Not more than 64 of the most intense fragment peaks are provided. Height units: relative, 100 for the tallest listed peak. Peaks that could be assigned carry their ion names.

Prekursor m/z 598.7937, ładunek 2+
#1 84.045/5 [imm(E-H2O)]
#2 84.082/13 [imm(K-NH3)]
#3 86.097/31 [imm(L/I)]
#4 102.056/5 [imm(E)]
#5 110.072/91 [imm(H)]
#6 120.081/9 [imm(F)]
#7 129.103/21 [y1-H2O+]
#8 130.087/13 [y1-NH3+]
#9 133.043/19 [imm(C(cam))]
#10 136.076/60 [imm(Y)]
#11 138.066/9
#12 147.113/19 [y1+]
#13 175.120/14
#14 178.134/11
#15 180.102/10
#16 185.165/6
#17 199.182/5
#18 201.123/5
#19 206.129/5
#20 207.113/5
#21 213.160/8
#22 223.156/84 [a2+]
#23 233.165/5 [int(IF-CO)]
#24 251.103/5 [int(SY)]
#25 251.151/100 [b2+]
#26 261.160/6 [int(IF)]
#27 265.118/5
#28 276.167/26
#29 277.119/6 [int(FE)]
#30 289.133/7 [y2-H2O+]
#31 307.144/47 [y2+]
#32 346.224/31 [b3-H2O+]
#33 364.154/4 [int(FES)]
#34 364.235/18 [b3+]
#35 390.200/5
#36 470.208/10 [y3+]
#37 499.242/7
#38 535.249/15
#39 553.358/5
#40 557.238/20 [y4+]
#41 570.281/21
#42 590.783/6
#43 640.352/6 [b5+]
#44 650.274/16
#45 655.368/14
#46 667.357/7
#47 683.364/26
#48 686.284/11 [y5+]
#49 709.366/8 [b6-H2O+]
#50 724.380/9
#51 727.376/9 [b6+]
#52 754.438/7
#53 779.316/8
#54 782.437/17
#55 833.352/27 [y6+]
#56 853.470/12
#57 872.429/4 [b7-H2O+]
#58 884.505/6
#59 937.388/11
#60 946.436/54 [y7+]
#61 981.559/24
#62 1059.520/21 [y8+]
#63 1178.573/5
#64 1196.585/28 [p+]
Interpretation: HLIFESYC(+57.02)K
Match confidence: 0.99
Modified residues: carbamidomethylation on C8; Formula: C55H81N13O15S; Theoretical neutral mass: 1195.5696 Da; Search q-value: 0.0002; Source protein: Eukaryotic translation initiation factor 3 subunit E (INT6, A0A8S9A3I4); Measured neutral mass: 1195.573 Da; Stretches of unproven order: none

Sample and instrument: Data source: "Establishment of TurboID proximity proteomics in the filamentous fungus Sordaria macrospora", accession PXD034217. The sample under study is from Sordaria macrospora. Recorded for this sample: material: mycelium; medium: Sordaria Westergaard's medium with 50 nM biotin and 40 mg/L arginine; time: 4 days growth; treatment: biotin boost 10 µM, 30 min; extract: biotin affinity purification (Strep-Tactin). Peptides were generated by digestion with trypsin. Spectra from Q Exactive HF. Fragment m/z values are singly charged equivalents where a charge could be assigned, and as recorded otherwise.